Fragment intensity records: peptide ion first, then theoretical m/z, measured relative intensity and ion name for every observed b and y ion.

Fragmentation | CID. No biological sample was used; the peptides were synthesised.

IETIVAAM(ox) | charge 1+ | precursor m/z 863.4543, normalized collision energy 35
243.134 15 b2
308.127 196 y3
344.182 102 b3
407.196 532 y4
457.266 102 b4
520.280 133 y5
556.334 560 b5
621.328 204 y6
627.371 661 b6
698.408 999 b7
750.370 9 y7

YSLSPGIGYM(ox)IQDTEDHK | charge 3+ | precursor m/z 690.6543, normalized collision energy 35
200.103 1 y3(2+)
251.103 50 b2
284.172 13 y2
315.148 3 y5(2+)
364.187 8 b3
399.199 6 y3
451.219 80 b4
493.233 6 y8(2+)
528.241 4 y4
548.271 7 b5
566.751 5 y9(2+)
605.293 10 b6
629.289 12 y5
648.282 13 y10(2+)
676.793 40 y11(2+)
718.377 10 b7
733.335 14 y12(2+)
744.316 9 y6
761.846 59 y13(2+)
775.398 5 b8
810.372 999 y14(2+)
853.888 473 y15(2+)
872.374 9 y7
910.430 507 y16(2+)
938.462 8 b9
953.946 60 y17(2+)
962.425 9 b17(2+)
985.458 7 y8
1085.497 1 b10
1132.494 3 y9
1198.581 2 b11
1295.557 1 y10
1352.579 2 y11
1441.667 1 b13
1706.769 1 y15

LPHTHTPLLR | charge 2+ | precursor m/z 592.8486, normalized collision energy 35
175.119 5 y1
211.144 4 b2
288.203 3 y2
300.197 1 y5(2+)
348.203 17 b3
368.727 5 y6(2+)
401.287 1 y3
419.251 29 y7(2+)
449.251 14 b4
487.780 999 y8(2+)
498.340 44 y4
505.793 2 b9(2+)
536.307 116 y9(2+)
586.310 78 b5
599.388 37 y5
687.357 17 b6
736.446 135 y6
784.410 1 b7
837.494 87 y7
897.494 2 b8
974.553 39 y8
1010.578 17 b9
1071.606 1 y9

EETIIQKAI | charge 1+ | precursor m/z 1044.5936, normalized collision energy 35
331.234 4 y3
360.140 34 b3
459.293 117 y4
473.224 90 b4
572.377 97 y5
586.308 122 b5
685.461 17 y6
714.367 152 b6
786.508 138 y7
842.462 164 b7
913.499 999 b8

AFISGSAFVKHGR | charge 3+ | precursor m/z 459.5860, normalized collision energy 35
175.119 2 y1
185.103 2 y3(2+)
219.113 129 b2
232.140 1 y2
249.151 1 y4(2+)
298.685 1 y5(2+)
332.197 45 b3
369.199 7 y3
372.219 3 y6(2+)
407.738 4 y7(2+)
419.229 27 b4
451.254 20 y8(2+)
476.250 2 b5
479.764 90 y9(2+)
497.294 2 y4
504.779 1 b10(2+)
523.281 321 y10(2+)
563.282 2 b6
573.309 3 b11(2+)
579.823 999 y11(2+)
596.363 3 y5
601.819 2 b12(2+)
634.320 1 b7
653.357 12 y12(2+)
743.431 1 y6
781.388 1 b8
814.468 1 y7
880.456 1 b9
958.522 1 y9
1008.551 1 b10